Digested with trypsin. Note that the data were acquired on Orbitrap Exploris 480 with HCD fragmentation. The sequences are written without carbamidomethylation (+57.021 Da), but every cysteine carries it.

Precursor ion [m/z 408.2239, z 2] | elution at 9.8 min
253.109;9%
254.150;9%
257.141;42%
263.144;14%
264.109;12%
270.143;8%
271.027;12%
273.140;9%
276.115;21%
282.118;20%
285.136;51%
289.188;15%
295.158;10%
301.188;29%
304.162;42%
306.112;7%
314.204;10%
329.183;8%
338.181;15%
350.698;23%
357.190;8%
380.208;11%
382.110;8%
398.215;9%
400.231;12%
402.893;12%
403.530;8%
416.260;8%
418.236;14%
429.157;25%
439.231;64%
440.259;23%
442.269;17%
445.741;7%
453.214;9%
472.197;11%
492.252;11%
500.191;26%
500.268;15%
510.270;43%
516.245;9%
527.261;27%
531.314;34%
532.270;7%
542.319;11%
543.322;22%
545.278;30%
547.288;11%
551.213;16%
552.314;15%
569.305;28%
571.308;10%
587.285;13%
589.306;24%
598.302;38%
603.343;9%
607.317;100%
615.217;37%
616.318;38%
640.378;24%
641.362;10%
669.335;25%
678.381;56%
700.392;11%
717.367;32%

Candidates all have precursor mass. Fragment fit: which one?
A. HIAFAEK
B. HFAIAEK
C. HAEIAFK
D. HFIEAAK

HFIEAAK, candidate D. The matched b and y ions number 2 for A, 4 for B, 2 for C and 9 for D.

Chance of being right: 0.99
Assigned peaks: 289.188 is y(3), 418.236 is y(4), 531.314 is y(5), 678.381 is y(6), 285.136 is b(2), 398.215 is b(3), 527.261 is b(4), 598.302 is b(5), 669.335 is b(6), 380.208 is b(3)-H2O, 257.141 is a(2)
Probable second peptide in the scan: GHSM(ox)ADPATYR, charge 3, m/z 407.85; its peaks: 282.118 is b(3), 338.181 is y(2), 429.157 is b(4), 439.231 is y(3), 500.191 is b(5), 510.270 is y(4), 607.317 is y(5), 615.217 is b(6)